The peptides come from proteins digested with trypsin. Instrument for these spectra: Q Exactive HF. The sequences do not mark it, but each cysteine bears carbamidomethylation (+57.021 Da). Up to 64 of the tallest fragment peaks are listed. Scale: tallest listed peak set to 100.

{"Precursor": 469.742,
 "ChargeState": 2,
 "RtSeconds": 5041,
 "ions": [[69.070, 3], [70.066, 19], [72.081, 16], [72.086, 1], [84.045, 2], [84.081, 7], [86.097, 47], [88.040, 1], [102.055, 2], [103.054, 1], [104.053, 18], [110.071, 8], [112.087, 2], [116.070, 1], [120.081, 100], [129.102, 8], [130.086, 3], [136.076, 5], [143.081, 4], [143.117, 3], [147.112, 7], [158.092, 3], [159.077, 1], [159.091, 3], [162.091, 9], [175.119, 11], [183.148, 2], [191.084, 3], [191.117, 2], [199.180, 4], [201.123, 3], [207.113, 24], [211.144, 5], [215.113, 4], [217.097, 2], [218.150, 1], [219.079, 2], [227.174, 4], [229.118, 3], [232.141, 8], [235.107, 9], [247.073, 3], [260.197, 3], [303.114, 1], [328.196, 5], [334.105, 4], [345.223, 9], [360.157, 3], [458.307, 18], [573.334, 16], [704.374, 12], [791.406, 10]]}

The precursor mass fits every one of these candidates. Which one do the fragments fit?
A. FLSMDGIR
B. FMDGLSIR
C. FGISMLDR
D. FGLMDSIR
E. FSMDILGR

Option E.

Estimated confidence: 99%
Ion assignments: imm L/I 86.097; imm D 88.040; imm M 104.053; imm R-NH3 112.087; imm F 120.081; y1-NH3+ 158.092; y1+ 175.119; int. SM-CO 191.084; int. IL-CO 199.180; int. DI-CO 201.123; a2+ 207.113; y2-NH3+ 215.113; b2-H2O+ 217.097; int. SM 219.079; int. IL 227.174; int. DI 229.118; y2+ 232.141; b2+ 235.107; int. MD 247.073; y3-NH3+ 328.196; int. SMD 334.105; y3+ 345.223; int. MDI 360.157; y4+ 458.307; y5+ 573.334; y6+ 704.374; y7+ 791.406